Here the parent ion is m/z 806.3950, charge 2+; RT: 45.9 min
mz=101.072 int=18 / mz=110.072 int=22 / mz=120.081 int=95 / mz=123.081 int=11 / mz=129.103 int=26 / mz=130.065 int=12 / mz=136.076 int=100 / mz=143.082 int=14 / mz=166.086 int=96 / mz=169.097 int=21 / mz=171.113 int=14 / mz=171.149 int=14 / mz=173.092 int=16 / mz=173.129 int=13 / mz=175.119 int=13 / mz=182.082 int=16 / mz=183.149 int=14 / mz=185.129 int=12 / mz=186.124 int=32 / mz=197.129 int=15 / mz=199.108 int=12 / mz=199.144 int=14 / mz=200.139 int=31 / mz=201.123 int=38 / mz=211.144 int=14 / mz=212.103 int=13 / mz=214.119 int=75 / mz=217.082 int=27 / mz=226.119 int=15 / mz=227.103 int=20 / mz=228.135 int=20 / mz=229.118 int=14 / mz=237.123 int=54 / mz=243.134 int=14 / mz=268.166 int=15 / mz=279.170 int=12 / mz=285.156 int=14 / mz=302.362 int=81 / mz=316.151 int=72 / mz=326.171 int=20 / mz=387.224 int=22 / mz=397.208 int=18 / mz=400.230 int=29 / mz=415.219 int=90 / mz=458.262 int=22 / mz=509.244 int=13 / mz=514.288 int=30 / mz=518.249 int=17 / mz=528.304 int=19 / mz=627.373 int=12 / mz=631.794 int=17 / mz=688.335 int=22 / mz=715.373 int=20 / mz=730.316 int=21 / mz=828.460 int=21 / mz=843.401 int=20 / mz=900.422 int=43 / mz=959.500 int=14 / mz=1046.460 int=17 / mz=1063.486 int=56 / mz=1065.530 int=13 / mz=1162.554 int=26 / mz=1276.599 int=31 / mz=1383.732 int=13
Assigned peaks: {"136.076": "Imm-Y", "166.086": "y1", "120.081": "Imm-F", "1063.486": "b10", "237.123": "y2", "900.422": "b9", "1276.599": "b12", "1162.554": "b11", "843.401": "b8", "101.072": "Imm-Q", "397.208": "b4", "1046.460": "b10-17", "183.149": "a2", "211.144": "b2", "285.156": "NVA internal"}
Interpretation: IPADFQGNGYVNVAF (0.99)
PTMs: none; Mass error: +1.6 ppm; Cleavages seen: 9 of 14; Order not shown by the fragments: I1-P2, A3-D4, F5-N8

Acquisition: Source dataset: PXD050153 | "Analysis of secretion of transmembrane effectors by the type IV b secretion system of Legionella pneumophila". Organism(s): Legionella pneumophila. The study asks how transmembrane-domain effectors of Legionella pneumophila are secreted by the type IVb (Dot/Icm) secretion system. Bacterial crude membranes were separated on a sucrose density gradient into 12 fractions, and fractions were analysed by in-gel digestion and LC-MS/MS to profile effector localisation. Some inner membrane samples were urea-extracted before analysis. Digested with trypsin. Mass spectrometer: Q Exactive. Fragmentation method: HCD.